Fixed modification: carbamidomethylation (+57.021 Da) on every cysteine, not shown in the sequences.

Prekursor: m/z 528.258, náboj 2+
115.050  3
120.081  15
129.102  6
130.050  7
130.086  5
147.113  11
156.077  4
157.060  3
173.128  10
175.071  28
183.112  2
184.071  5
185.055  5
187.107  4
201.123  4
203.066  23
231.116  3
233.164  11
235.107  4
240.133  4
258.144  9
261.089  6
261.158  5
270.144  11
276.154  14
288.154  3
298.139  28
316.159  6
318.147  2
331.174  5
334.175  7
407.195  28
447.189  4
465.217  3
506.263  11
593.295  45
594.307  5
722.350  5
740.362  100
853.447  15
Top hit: DSIFSVMEK [99%]
Elemental formula: C46H74N10O16S
Explained intensity: 89%
Neutral mass: 1054.501 Da
Fragment annotation:
y6	740.362
y5	593.295
y3	407.195
a2	175.071
b3-H2O	298.139
b2	203.066
y7	853.447
imm. F	120.081
y2	276.154
int(IF-CO)	233.164
y4	506.263
y1	147.113
int(SI-CO)	173.128
y2-H2O	258.144
int(FSV)	334.175
int(ME)	261.089
y1-H2O	129.102
b2-H2O	185.055
int(IF)	261.158
y6-H2O	722.350
y1-NH3	130.086
int(FS)	235.107
int(SI)	201.123
int(SV)	187.107
int(SVME)	447.189
a3	288.154
int(VM)	231.116
int(FSVM)	465.217
int(SVM)	318.147
int(SI-H2O)	183.112

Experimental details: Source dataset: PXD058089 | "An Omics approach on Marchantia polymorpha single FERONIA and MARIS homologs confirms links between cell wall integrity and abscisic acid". Organism(s): Marchantia polymorpha. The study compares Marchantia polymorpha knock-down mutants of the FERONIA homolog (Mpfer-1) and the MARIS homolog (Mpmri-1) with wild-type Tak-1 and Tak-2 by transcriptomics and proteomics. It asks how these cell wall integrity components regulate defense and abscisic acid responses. Experimental condition: run type: fraction series; material: thallus with rhizoids; pooled conditions: Tak-1, Tak-2, Mpfer-1, Mpmri-1; extract: strong cation exchange fractionation; fraction: SCX fraction 6. The peptides come from proteins digested with trypsin. Precursors were fragmented using HCD; instrument: Q Exactive Plus.